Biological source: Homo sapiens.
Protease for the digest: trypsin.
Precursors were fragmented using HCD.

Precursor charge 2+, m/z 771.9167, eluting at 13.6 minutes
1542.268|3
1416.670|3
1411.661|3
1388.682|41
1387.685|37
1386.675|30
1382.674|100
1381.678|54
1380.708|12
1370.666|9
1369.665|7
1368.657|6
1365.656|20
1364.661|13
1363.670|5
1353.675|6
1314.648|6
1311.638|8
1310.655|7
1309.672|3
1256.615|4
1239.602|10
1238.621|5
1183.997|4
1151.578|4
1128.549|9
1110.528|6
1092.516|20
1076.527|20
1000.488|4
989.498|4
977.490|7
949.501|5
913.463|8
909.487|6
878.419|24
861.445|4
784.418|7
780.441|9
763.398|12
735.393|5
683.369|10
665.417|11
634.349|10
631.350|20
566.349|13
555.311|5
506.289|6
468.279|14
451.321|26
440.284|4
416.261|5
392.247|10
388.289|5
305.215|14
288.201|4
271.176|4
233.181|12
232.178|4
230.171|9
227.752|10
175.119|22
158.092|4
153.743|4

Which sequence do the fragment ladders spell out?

A neutral mass of 1541.819 Da follows from the precursor at m/z 771.9167 with charge 2+.

Start at 19.018 (water plus a proton) and follow the y series from the C-terminus:
y1 451.321: +432.303 = K(+304.21)
y2 566.349: +115.028 = D
y3 665.417: +99.068 = V
y4 780.441: +115.024 = D
y5 909.487: +129.046 = E
From the final y ion to the full peptide (MH+): 633.34 = a gap, left open

b ladder, starting at 1.007 for a proton, read from the N-terminus:
b1 392.247: +391.240 = S with the terminal +304.21
b2 506.289: +114.042 = N
b3 634.349: +128.060 = Q
b4 763.398: +129.049 = E
b5 878.419: +115.021 = D
b6 977.490: +99.071 = V
b7 1092.516: +115.026 = D
From the final b ion to the full peptide (MH+, water subtracted): 432.30 = K(+304.21)

This spectrum was matched to (+304.21)-SNQEDVDK(+304.21), which has a computed mass of 1541.818 Da.

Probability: 99%
Annotated peaks: 451.32 (y1), 878.42 (b5), 1092.52 (b7), 305.22 (intact tag), 566.35 (y2), 763.40 (b4), 665.42 (y3), 634.35 (b3), 392.25 (b1), 780.44 (y4), 977.49 (b6), 506.29 (b2), 909.49 (y5), 735.39 (a4)
Probable second peptide in the scan: (+304.21)-YSQTESQQIR (2+), giving 175.12 (y1), 288.20 (y2), 416.26 (y3), 555.31 (b2), 631.35 (y5), 683.37 (b3), 784.42 (b4), 861.45 (y7), 913.46 (b5), 989.50 (y8), 1000.49 (b6), 1128.55 (b7), 1256.62 (b8)